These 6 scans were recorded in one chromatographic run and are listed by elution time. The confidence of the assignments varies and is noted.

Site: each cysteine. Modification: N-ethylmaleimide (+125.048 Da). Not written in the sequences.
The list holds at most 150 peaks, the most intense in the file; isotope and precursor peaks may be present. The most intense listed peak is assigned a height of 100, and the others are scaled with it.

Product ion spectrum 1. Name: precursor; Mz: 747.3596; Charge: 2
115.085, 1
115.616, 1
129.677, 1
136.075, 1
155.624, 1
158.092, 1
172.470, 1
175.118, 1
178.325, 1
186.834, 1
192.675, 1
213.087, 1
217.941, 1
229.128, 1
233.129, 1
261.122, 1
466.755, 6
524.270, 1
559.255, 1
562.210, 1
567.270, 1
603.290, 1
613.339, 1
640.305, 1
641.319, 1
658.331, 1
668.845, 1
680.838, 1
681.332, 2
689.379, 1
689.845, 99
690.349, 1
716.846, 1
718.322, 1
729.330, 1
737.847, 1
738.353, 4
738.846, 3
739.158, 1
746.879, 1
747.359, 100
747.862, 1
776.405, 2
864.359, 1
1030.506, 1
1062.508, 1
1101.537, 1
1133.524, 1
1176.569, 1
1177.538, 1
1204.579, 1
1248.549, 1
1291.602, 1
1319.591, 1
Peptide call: DPYADRYPGAAAAR (90%)
Elemental formula: C65H96N20O21
Marked peaks:
136.075 → immonium Y
158.092 → y1-NH3
175.118 → y1
213.087 → b2
229.128 → y2-NH3
233.129 → internal PY-CO
261.122 → internal PY
466.755 → y9(2+)
524.270 → y10(2+)
562.210 → b5
603.290 → internal PYADR
613.339 → y7
641.319 → y12(2+)
680.838 → y13-H2O(2+)
681.332 → y13-NH3(2+)
689.845 → y13(2+)
690.349 → y13(2+) 13C
738.353 → prec-H2O(2+)
738.846 → prec-NH3(2+)
747.359 → prec(2+)
747.862 → prec(2+) 13C
776.405 → y8
1030.506 → y10-NH3
1101.537 → y11-NH3
1291.602 → a13
1319.591 → b13

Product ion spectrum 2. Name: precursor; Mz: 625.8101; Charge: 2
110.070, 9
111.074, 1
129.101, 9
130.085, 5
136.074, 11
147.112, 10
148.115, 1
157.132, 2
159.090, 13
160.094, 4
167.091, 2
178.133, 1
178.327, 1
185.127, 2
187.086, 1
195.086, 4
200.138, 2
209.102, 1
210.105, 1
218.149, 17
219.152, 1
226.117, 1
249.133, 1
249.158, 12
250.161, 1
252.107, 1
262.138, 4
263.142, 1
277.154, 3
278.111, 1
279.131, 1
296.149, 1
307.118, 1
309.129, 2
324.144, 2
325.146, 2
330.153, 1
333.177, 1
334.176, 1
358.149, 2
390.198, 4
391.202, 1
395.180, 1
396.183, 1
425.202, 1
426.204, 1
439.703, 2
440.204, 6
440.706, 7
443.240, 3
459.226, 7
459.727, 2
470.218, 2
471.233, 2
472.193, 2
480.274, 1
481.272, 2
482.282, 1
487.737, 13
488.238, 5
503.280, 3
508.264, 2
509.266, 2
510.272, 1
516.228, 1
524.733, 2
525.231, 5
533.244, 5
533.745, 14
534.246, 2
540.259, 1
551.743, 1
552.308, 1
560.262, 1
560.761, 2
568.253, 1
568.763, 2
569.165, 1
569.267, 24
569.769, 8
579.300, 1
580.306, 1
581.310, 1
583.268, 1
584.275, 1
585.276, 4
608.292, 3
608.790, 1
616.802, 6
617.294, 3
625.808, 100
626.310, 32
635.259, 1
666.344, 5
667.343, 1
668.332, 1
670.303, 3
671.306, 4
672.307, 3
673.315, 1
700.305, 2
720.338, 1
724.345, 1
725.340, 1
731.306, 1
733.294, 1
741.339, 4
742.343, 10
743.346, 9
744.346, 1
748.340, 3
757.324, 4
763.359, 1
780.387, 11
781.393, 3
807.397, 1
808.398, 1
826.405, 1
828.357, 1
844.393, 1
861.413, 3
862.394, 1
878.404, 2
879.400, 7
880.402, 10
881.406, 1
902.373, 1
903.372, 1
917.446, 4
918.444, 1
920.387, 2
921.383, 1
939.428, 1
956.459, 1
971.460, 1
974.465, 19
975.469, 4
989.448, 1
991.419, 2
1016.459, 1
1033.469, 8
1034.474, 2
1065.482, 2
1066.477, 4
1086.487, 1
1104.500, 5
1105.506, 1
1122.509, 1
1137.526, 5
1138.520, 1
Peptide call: IYGHNYLGDAK (99%)
Elemental formula: C57H83N15O17
Marked peaks:
110.070 → immonium H
111.074 → immonium H 13C
129.101 → y1-H2O
130.085 → y1-NH3
136.074 → immonium Y
147.112 → y1
148.115 → y1 13C
167.091 → internal GH-CO
195.086 → internal GH
200.138 → y2-H2O
218.149 → y2
219.152 → y2 13C
249.158 → a2
250.161 → a2 13C
252.107 → internal HN
277.154 → b2
278.111 → internal NY
309.129 → internal GHN
333.177 → y3
334.176 → b3
358.149 → internal YGH
390.198 → y4
391.202 → y4 13C
443.240 → a4
459.226 → y8(2+)
459.727 → y8(2+) 13C
471.233 → b4
472.193 → internal YGHN
487.737 → y9(2+)
488.238 → y9(2+) 13C
503.280 → y5
560.262 → y10-H2O(2+)
560.761 → y10-NH3(2+)
568.253 → b5-NH3
569.267 → y10(2+)
569.769 → y10(2+) 13C
585.276 → b5
616.802 → prec-H2O(2+)
617.294 → prec-NH3(2+)
625.808 → prec(2+)
626.310 → prec(2+) 13C
666.344 → y6
667.343 → y6 13C
731.306 → b6-NH3
748.340 → b6
763.359 → y7-NH3
780.387 → y7
781.393 → y7 13C
844.393 → b7-NH3
861.413 → b7
917.446 → y8
918.444 → y8 13C
956.459 → y9-H2O
974.465 → y9
975.469 → y9 13C
1033.469 → b9
1034.474 → b9 13C
1086.487 → b10-H2O
1104.500 → b10
1105.506 → b10 13C
1137.526 → y10
1138.520 → y10 13C
Probable second peptide in the scan: LAWHASGTYDK (2+, m/z 624.80): b2 185.127, y2 262.138, y3 425.202, b4 508.264, b5 579.300, y5 583.268, y6 670.303, y7 741.339

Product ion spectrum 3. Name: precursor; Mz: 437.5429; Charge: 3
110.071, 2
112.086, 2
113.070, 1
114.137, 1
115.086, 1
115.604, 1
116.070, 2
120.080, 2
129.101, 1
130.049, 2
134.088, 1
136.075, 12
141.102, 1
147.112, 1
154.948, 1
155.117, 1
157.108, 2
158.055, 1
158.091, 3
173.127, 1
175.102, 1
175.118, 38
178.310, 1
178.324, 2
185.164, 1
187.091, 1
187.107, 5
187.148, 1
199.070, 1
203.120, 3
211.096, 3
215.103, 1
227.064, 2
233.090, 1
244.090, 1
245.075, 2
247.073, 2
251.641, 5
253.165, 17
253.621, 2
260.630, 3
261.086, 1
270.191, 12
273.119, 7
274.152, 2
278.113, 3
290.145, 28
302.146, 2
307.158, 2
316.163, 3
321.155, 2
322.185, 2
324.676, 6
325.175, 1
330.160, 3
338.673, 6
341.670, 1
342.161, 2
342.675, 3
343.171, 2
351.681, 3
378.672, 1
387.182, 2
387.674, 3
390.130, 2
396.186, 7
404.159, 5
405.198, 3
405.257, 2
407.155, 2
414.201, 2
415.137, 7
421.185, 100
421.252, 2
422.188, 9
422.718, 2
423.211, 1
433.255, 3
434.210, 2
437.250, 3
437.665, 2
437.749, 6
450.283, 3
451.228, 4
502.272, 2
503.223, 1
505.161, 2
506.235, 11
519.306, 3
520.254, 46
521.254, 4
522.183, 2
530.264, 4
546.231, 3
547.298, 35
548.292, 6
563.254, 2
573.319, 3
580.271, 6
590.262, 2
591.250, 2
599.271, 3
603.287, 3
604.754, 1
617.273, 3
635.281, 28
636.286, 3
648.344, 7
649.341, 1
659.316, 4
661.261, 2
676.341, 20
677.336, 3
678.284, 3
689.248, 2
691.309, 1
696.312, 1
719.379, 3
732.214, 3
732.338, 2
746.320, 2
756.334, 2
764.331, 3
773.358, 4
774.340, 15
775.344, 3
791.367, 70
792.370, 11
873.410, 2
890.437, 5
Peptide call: LRYNEDVMDR (99%)
Elemental formula: C54H87N17O19S
Marked peaks:
112.086 → immonium R-NH3
136.075 → immonium Y
157.108 → y1-H2O
158.091 → y1-NH3
175.118 → y1
187.107 → internal DV-CO
211.096 → y3(2+)
215.103 → internal DV
227.064 → internal ED-H2O
245.075 → internal ED
247.073 → internal MD
253.165 → b2-NH3
260.630 → y4(2+)
270.191 → b2
273.119 → y2-NH3
274.152 → b4(2+)
278.113 → internal YN
290.145 → y2
330.160 → b5-NH3(2+)
338.673 → b5(2+)
387.182 → b6-H2O(2+)
387.674 → b6-NH3(2+)
396.186 → b6(2+)
404.159 → y3-NH3
405.257 → a3
407.155 → internal YNE
421.185 → y3
422.188 → y3 13C
433.255 → b3
503.223 → y4-NH3
519.306 → a4
520.254 → y4
521.254 → y4 13C
522.183 → internal YNED
547.298 → b4
563.254 → internal RYNE
590.262 → y9-H2O(2+)
599.271 → y9(2+)
617.273 → y5-H2O
635.281 → y5
636.286 → y5 13C
648.344 → a5
649.341 → a5 13C
659.316 → b5-NH3
676.341 → b5
746.320 → y6-H2O
773.358 → b6-H2O
774.340 → b6-NH3
775.344 → b6-NH3 13C
791.367 → b6
792.370 → b6 13C
873.410 → b7-NH3
890.437 → b7
Probable second peptide in the scan: YRADPEEFER (3+, m/z 437.87): y3 451.228, b4 506.235, y4 580.271, b5 603.287

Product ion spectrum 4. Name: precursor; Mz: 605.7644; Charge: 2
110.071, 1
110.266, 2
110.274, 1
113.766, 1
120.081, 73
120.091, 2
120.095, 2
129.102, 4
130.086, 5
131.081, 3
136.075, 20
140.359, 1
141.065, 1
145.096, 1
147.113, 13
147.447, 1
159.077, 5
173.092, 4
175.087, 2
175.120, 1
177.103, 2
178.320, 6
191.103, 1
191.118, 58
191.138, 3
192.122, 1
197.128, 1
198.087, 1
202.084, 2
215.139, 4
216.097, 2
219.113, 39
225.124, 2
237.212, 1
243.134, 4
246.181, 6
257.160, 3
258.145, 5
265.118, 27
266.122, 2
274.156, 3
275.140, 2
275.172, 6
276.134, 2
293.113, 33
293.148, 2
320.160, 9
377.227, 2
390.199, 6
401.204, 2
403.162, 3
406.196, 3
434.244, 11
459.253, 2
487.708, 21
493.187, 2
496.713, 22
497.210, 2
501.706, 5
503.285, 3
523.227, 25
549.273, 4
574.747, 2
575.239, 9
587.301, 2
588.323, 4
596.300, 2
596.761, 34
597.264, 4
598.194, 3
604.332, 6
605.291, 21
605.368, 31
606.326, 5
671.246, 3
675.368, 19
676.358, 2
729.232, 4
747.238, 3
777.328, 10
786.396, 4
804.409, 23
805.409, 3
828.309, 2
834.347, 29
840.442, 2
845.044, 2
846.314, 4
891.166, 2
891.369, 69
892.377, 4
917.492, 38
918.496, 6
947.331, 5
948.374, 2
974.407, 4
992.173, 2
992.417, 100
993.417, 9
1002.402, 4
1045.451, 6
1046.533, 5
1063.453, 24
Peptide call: FATGGCDGMVK (99%)
Elemental formula: C51H79N13O17S2
Marked peaks:
120.081 → immonium F
129.102 → y1-H2O
130.086 → y1-NH3
131.081 → internal TG-CO
141.065 → internal TG-H2O
145.096 → internal AT-CO
147.113 → y1
159.077 → internal TG
173.092 → internal AT
191.118 → a2
192.122 → a2 13C
198.087 → internal TGG-H2O
216.097 → internal TGG
219.113 → b2
246.181 → y2
275.140 → y5(2+)
320.160 → b3
377.227 → y3
403.162 → internal DGMV
434.244 → y4
487.708 → y9-H2O(2+)
496.713 → y9(2+)
523.227 → y10-H2O(2+)
549.273 → y5
596.761 → prec-H2O(2+)
597.264 → prec-H2O(2+) 13C
777.328 → y6
834.347 → y7
891.369 → y8
892.377 → y8 13C
947.331 → b9-H2O
974.407 → y9-H2O
992.417 → y9
993.417 → y9 13C
1045.451 → y10-H2O
1063.453 → y10
Probable second peptide in the scan: YEIEATLDQK (2+, m/z 605.30): y2 275.172, b2 293.113, y3 390.199, b3 406.196, y4 503.285, y5 604.332, y6 675.368, y7 804.409, y8 917.492, y9 1046.533

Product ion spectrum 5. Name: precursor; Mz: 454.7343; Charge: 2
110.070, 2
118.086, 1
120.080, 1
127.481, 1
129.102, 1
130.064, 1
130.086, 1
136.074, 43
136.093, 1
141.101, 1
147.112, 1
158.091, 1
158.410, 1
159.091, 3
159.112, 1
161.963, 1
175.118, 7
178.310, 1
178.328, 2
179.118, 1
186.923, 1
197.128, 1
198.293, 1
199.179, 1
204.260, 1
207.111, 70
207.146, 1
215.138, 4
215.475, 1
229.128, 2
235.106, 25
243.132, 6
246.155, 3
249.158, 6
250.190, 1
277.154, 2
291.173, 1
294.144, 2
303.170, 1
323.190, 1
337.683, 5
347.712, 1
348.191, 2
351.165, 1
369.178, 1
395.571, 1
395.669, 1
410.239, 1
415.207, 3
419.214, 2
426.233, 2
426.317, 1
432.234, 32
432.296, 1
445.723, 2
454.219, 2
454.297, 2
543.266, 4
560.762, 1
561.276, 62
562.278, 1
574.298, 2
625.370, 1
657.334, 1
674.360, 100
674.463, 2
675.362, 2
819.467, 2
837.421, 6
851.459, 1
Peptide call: AYIEWAR (99%)
Elemental formula: C43H61N11O11
Marked peaks:
136.074 → immonium Y
158.091 → y1-NH3
159.091 → immonium W
175.118 → y1
207.111 → a2
215.138 → internal IE-CO
229.128 → y2-NH3
235.106 → b2
243.132 → internal IE
246.155 → y2
249.158 → internal YI-CO
277.154 → internal YI
337.683 → y5(2+)
348.191 → b3
415.207 → y3-NH3
419.214 → y6(2+)
432.234 → y3
445.723 → prec-H2O(2+)
543.266 → y4-H2O
561.276 → y4
562.278 → y4 13C
657.334 → y5-NH3
674.360 → y5
675.362 → y5 13C
837.421 → y6

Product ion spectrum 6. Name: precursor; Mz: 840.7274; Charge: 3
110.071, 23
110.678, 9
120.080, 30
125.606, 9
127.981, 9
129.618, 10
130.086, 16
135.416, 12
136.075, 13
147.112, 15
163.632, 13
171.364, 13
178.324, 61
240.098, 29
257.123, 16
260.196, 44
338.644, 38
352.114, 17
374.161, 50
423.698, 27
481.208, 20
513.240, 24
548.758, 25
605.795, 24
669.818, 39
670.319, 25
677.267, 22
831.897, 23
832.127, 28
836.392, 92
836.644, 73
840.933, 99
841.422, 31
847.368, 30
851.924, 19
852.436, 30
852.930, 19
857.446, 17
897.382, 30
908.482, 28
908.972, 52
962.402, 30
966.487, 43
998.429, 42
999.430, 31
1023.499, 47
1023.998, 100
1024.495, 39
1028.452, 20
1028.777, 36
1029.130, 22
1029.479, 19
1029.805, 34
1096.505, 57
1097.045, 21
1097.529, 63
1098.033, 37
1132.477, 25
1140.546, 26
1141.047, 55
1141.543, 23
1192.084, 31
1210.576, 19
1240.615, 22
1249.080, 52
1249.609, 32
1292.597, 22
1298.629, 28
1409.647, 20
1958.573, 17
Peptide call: SSSAAGAHVDAAALEALTTQM[Oxidation]NEMK (60%); else SSSAAGAHVDAAALEALTTQMNEM[Oxidation]K (25%)
The fragments leave the site open.
Marked peaks (best match):
110.071 → immonium H
130.086 → y1-NH3
147.112 → y1
513.240 → b12(2+)
548.758 → b13(2+)
669.818 → b15(2+)
670.319 → b15(2+) 13C
897.382 → y7
998.429 → y8
999.430 → y8 13C
1096.505 → b13
1409.647 → b16

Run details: The study's record names Yarrowia lipolytica and Rhodotorula toruloides. Experimental condition: strain: IFO0880; material: cells; method: label-free data-dependent acquisition, Orbitrap Fusion Lumos. The enzyme used for digestion was trypsin. Fragmentation by HCD.